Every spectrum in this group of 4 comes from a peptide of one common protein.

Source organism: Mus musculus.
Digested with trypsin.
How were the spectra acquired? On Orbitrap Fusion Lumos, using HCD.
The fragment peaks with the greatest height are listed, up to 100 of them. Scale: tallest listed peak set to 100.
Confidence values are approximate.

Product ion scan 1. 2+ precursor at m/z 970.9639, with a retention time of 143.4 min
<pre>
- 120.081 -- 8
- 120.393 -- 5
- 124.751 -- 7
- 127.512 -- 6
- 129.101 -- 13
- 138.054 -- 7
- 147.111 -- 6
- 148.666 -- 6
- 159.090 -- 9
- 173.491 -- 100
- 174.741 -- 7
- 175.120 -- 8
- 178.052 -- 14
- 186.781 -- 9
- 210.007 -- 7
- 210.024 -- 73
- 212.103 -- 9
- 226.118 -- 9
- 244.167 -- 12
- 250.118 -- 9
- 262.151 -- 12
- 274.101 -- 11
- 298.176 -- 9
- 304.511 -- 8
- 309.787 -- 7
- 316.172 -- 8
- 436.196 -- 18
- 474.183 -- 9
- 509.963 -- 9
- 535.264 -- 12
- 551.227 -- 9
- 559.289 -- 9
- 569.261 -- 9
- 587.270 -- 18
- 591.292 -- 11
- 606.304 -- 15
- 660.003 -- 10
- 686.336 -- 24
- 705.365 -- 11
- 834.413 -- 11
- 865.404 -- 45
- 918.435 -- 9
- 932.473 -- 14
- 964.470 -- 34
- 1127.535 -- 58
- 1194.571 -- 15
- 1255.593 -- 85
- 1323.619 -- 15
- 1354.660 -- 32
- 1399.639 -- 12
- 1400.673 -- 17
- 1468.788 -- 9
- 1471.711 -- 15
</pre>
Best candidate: ASDAELVQYVC[Carbamidomethyl]VAVC[Carbamidomethyl]TR
Reliability: near certain, 99%
Also possible: none close
Annotated peaks: 175.120 (y1); 274.101 (b3); 436.196 (y3); 474.183 (b5); 535.264 (y4); 551.227 (int. QYVC[Carbamidomethyl]); 569.261 (b6-H2O); 587.270 (b6); 606.304 (y5); 686.336 (b7); 705.365 (y6); 834.413 (y14(2+)); 865.404 (y7); 964.470 (y8); 1127.535 (y9); 1255.593 (y10); 1354.660 (y11)

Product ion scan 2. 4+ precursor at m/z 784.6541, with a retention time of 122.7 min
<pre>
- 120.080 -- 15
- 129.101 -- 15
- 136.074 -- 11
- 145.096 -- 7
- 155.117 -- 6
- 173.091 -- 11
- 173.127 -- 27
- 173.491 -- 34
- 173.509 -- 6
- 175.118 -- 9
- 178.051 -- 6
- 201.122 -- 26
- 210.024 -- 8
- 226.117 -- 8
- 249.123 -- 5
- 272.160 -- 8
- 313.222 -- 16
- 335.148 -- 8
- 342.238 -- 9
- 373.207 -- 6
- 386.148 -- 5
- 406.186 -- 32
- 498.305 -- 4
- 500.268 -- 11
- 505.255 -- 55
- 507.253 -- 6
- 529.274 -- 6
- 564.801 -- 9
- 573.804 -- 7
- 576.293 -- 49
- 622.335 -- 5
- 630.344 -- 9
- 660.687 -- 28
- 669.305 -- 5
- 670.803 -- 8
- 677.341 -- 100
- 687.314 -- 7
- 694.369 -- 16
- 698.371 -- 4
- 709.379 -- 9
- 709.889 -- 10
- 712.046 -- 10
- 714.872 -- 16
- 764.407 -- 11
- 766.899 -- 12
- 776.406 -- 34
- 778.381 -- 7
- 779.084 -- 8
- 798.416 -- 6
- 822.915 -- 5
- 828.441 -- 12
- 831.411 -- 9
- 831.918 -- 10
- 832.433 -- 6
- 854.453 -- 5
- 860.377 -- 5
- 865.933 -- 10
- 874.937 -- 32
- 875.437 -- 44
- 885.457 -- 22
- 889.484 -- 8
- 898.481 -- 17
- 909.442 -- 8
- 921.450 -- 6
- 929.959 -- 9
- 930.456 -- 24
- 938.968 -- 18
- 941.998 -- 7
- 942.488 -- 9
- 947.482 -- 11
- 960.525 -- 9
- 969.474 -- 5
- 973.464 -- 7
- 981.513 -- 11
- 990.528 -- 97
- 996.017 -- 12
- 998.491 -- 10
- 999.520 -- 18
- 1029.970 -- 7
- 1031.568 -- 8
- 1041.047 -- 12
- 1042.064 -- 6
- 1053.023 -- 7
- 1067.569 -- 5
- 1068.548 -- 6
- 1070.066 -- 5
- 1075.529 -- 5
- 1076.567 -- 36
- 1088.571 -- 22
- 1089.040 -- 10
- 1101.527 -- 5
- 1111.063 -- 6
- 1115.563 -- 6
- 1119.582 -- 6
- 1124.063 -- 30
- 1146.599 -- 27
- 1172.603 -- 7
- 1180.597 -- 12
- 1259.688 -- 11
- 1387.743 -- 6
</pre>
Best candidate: KLAPQC[Carbamidomethyl]TVTFLQSEDGSGKGAALVTAVAC[Carbamidomethyl]R
Reliability: near certain, 99%
Also possible: none close
Annotated peaks: 120.080 (immonium F); 145.096 (int. TA-CO); 173.091 (int. TA); 173.127 (int. TV-CO); 175.118 (y1); 201.122 (int. TV); 226.117 (int. PQ); 249.123 (int. TF); 272.160 (int. VTA); 313.222 (b3); 335.148 (y2); 386.148 (int. PQC[Carbamidomethyl]); 406.186 (y3); 500.268 (b9(2+)); 505.255 (y4); 564.801 (b10-H2O(2+)); 573.804 (b10(2+)); 576.293 (y5); 630.344 (b11(2+)); 677.341 (y6); 687.314 (int. PQC[Carbamidomethyl]TVT); 694.369 (b12(2+)); 698.371 (b6); 709.379 (y15(2+)); 766.899 (y16(2+)); 776.406 (y7); 822.915 (y17-NH3(2+)); 831.411 (y17(2+)); 831.918 (y17(2+) 13C); 865.933 (y18-H2O(2+)); 874.937 (y18(2+)); 875.437 (y18(2+) 13C); 889.484 (y8); 898.481 (b8); 909.442 (y26(3+)); 929.959 (y19-H2O(2+)); 930.456 (y19-NH3(2+)); 938.968 (y19(2+)); 960.525 (y9); 981.513 (b9-H2O); 999.520 (b9); 1031.568 (y10); 1053.023 (b20(2+)); 1088.571 (y11); 1111.063 (y22-NH3(2+)); 1115.563 (b22-NH3(2+)); 1119.582 (y22(2+)); 1124.063 (b22(2+)); 1146.599 (b10); 1180.597 (b23(2+)); 1259.688 (b11); 1387.743 (b12)

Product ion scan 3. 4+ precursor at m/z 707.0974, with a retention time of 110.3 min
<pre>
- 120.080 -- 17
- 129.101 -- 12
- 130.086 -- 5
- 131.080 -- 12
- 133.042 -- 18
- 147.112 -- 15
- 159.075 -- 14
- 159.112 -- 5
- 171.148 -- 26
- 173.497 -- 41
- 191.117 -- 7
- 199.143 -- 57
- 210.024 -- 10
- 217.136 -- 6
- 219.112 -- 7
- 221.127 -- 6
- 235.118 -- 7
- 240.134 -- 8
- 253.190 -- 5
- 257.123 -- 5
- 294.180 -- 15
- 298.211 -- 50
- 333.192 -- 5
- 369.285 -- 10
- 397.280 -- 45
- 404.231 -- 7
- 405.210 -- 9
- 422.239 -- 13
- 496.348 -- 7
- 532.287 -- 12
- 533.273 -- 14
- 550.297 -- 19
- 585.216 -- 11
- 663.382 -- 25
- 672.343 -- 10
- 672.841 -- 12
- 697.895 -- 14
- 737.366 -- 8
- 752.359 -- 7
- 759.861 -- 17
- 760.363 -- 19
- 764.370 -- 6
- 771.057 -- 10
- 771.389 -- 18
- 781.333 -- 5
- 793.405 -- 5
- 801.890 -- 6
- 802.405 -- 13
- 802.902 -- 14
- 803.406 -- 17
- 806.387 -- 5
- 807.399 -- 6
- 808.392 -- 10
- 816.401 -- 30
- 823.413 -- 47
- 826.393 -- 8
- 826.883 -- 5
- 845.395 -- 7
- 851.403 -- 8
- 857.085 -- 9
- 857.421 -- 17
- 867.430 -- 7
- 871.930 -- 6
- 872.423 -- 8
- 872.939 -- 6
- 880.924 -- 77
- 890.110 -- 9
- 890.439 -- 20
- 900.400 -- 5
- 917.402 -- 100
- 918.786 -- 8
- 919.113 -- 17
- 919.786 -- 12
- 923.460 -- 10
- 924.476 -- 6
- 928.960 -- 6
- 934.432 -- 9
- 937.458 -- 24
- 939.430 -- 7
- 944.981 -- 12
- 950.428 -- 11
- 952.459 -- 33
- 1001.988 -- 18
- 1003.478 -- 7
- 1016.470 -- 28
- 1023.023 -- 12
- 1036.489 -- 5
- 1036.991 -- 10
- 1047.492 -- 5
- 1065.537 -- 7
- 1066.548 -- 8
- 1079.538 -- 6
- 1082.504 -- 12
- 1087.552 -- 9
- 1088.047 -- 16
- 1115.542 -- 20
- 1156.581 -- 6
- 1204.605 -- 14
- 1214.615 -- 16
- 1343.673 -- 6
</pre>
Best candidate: ASVC[Carbamidomethyl]PHEGVPRPSGSLELEC[Carbamidomethyl]LQQFK
Reliability: near certain, 99%
Also possible: none close
Annotated peaks: 120.080 (immonium F); 129.101 (y1-H2O); 130.086 (y1-NH3); 131.080 (a2); 133.042 (immonium C(cam)); 147.112 (y1); 159.075 (b2); 240.134 (b3-H2O); 294.180 (y2); 404.231 (y3-H2O); 405.210 (y3-NH3); 422.239 (y3); 532.287 (y4-H2O); 533.273 (y8(2+)); 550.297 (y4); 663.382 (y5); 759.861 (b15(2+)); 760.363 (b15(2+) 13C); 771.057 (y20(3+)); 771.389 (y20(3+) 13C); 781.333 (b7); 803.406 (y21(3+)); 806.387 (y6-NH3); 807.399 (b16-H2O(2+)); 816.401 (b16(2+)); 823.413 (y6); 871.930 (b17-H2O(2+)); 872.423 (b17-NH3(2+)); 880.924 (b17(2+)); 918.786 (y24(3+)); 919.113 (y24(3+) 13C); 928.960 (b18-NH3(2+)); 934.432 (y7-H2O); 937.458 (b18(2+)); 944.981 (y16(2+)); 952.459 (y7); 1001.988 (b19(2+)); 1016.470 (b10-H2O); 1023.023 (y18(2+)); 1065.537 (y8); 1066.548 (y8 13C); 1087.552 (y19(2+)); 1088.047 (y19(2+) 13C); 1204.605 (y21(2+))

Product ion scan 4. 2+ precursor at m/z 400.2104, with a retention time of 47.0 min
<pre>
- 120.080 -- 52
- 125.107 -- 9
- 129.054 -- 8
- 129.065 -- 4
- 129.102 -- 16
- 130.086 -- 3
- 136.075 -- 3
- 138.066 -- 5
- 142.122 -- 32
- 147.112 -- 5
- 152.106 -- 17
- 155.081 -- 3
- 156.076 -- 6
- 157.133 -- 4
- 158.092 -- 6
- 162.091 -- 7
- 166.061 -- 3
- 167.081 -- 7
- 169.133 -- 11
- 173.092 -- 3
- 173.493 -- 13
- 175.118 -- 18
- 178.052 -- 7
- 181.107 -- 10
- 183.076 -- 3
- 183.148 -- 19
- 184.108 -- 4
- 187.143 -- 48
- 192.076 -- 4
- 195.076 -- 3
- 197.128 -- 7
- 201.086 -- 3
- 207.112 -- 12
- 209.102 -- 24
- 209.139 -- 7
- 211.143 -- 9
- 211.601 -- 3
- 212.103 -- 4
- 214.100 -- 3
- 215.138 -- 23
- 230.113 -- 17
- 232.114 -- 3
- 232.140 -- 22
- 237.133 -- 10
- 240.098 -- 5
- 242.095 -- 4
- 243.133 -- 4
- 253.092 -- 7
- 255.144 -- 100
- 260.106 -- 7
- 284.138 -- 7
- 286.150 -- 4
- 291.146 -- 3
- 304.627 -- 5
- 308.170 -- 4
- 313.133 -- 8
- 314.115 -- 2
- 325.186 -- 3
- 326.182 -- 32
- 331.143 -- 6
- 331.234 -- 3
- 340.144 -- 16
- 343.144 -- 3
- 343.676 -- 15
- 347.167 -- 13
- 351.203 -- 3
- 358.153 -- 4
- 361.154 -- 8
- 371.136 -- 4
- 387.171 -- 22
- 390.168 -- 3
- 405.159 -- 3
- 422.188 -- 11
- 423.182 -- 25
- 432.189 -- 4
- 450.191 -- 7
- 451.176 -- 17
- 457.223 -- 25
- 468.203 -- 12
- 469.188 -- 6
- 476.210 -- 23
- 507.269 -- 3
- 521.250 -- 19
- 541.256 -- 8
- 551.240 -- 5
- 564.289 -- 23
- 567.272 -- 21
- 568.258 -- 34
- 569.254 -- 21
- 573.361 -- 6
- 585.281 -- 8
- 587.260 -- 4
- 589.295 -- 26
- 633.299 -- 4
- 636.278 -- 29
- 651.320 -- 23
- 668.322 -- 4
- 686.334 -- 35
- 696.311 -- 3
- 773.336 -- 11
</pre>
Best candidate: LTQMAHV
Reliability: near certain, 99%
Also possible: none close
Annotated peaks: 187.143 (a2); 197.128 (b2-H2O); 215.138 (b2); 237.133 (y2-H2O); 255.144 (y2); 308.170 (y3-H2O); 325.186 (b3-H2O); 326.182 (y3); 331.143 (int. QMA); 340.144 (int. MAH); 343.144 (int. TQM-H2O); 361.154 (int. TQM); 432.189 (int. TQMA); 457.223 (y4); 468.203 (int. QMAH); 568.258 (y5-NH3); 585.281 (y5); 668.322 (y6-H2O); 686.334 (y6)

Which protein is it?
Hexokinase-3 (Hk3, Q3TRM8).

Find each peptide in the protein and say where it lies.
ASVCPHEGVPRPSGSLELECLQQFK (15-39), ASDAELVQYVCVAVCTR (376-392), KLAPQCTVTFLQSEDGSGKGAALVTAVACR (886-915), LTQMAHV (916-922).

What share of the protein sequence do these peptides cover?
79 of 922 residues, which is 9%.